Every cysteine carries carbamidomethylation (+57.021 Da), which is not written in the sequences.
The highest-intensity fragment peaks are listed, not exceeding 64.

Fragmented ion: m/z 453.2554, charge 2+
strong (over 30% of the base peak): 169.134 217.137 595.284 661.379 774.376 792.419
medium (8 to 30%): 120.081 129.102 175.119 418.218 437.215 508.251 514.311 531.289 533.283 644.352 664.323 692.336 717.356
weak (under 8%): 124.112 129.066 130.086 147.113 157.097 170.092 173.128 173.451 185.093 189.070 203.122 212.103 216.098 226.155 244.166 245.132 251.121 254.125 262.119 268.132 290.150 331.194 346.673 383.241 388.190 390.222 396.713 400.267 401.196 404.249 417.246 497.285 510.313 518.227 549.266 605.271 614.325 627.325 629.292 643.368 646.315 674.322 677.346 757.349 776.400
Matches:
* IMFNRPK [0.99]
Modifications: none
Elemental formula: C41H68N12O9S
Calculated mass: 904.4953 Da
Matched intensity: 48%
Bond coverage: 6 of 6
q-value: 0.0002
Protein's organism: Homo sapiens
Ions assigned: y5 at 661.379 | y6 at 792.419 | a2 at 217.137 | y4 at 514.311 | internal-FNR at 418.218 | y5-NH3 at 644.352 | y1-H2O at 129.102 | imm F at 120.081 | b2 at 245.132 | y4-NH3 at 497.285 | y2 at 244.166 | y1 at 147.113 | y6 2+ at 396.713 | y3 at 400.267 | y1-NH3 at 130.086 | y2-H2O at 226.155 | internal-FN at 262.119 | y3-NH3 at 383.241 | y5 2+ at 331.194

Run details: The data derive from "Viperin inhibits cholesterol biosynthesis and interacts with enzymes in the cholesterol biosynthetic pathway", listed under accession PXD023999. Taxon: Homo sapiens. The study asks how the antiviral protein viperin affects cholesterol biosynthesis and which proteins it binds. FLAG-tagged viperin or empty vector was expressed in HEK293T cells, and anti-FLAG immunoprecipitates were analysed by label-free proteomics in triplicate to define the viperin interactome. The sample: strain: HEK293T; material: cells; genotype: 3x-FLAG-viperin overexpression; treatment: anti-FLAG pull-down; extract: anti-FLAG immunoprecipitation. The digesting enzyme was trypsin. The instrument in this experiment was Orbitrap Fusion; ions were fragmented by HCD.